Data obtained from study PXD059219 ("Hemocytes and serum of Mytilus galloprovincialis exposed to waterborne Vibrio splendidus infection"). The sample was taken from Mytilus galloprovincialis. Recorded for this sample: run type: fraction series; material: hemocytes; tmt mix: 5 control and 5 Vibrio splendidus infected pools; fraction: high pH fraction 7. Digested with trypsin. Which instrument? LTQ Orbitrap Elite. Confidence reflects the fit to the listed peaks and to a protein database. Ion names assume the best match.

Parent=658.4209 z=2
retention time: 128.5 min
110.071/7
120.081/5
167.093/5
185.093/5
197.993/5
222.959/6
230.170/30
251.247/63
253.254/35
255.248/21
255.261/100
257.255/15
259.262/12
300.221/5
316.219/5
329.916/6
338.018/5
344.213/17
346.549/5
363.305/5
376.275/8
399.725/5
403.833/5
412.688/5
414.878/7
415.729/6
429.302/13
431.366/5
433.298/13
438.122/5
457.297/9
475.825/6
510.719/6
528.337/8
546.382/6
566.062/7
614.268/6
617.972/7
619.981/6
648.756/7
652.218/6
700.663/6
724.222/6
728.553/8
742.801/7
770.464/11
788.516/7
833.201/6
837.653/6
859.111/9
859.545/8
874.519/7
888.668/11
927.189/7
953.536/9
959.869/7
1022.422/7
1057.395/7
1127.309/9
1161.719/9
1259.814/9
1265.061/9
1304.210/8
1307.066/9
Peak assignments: {"376.28": "y1 +K[TMT6plex]", "433.30": "y2 +G", "546.38": "y3 +I", "788.52": "y5 +EI", "859.55": "y6 +A", "344.21": "b1 +[TMT6plex]-N", "457.30": "b2 +I", "528.34": "b3 +A", "770.46": "b5 +EI", "316.22": "a1", "429.30": "a2", "230.17": "intact tag"}
First choice: [TMT6plex]-NIAEIIGK[TMT6plex] (secure)
Mods: a TMT 6/10/11-plex tag on the N-terminus and a TMT 6/10/11-plex tag on K8; Monoisotopic mass: 1314.8277 Da; Bond coverage: 6 of 7; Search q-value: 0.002; Organism: Mytilus galloprovincialis; Order not fixed by the main ion series: E4-I5